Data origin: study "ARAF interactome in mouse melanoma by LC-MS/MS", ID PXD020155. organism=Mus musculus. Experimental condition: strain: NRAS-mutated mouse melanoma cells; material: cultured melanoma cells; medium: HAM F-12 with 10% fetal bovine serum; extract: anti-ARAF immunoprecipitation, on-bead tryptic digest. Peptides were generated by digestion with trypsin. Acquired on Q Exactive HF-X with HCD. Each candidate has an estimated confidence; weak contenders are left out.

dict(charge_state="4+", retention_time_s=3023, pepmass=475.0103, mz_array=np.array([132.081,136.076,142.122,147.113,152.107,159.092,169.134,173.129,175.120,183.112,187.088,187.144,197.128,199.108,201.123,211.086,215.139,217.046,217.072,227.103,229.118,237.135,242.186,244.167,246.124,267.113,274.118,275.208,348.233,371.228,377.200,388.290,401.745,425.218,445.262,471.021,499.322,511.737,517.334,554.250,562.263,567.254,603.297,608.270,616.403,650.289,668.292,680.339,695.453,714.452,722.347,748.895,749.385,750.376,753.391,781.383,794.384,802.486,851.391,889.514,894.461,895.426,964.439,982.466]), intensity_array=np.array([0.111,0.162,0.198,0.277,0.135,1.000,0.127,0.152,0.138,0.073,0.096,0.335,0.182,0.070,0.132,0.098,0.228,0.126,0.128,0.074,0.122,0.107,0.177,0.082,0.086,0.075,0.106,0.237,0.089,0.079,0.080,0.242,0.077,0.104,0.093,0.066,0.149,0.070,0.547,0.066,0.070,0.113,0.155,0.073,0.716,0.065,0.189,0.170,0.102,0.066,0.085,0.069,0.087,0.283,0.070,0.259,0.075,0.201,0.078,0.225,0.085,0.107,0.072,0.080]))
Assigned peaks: y1 (147.113) | W immonium (159.092) | a2 (187.144) | b2-H2O (197.128) | int. VE-CO (201.123) | b2 (215.139) | int. VE (229.118) | int. VH (237.135) | int. LK (242.186) | int. SW-CO (246.124) | int. SW (274.118) | y2 (275.208) | int. ELK (371.228) | y3 (388.290) | y6++ (401.745) | y7++ (445.262) | y4-H2O (499.322) | y4 (517.334) | y5 (616.403) | y12++ (748.895) | a7 (753.391) | b7 (781.383) | y6 (802.486) | y7 (889.514) | b8 (894.461)
Best match: LTSVHENLNSWVELKK, probability 99%
Formula: C85H137N23O26; Calculated mass: 1896.0105 Da; Precursor mass error: +0.8 ppm; Share of listed intensity explained: 58%; Order not shown by the fragments: L1-T2, S3-V4, H5-N7